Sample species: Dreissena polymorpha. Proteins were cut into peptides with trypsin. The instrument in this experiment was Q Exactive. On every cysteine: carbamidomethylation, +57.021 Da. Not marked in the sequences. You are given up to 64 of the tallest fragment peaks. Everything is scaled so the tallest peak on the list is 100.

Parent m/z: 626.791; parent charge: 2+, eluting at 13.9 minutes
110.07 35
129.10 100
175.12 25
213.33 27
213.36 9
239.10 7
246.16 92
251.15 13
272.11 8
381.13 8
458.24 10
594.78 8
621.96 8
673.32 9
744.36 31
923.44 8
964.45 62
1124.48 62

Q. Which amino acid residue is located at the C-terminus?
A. Arginine (R)

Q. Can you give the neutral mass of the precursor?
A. 1251.567 Da, from (m/z − 1.00728) × 2.

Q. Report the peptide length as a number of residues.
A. It has 11 residues.

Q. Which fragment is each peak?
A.
* 175.12 = y1
* 246.16 = y2
* 272.11 = b2-NH3
* 458.24 = y4
* 673.32 = y6
* 744.36 = y7
* 964.45 = y9
* 1124.48 = y10

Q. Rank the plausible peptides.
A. KCGYATNPDAR (confident)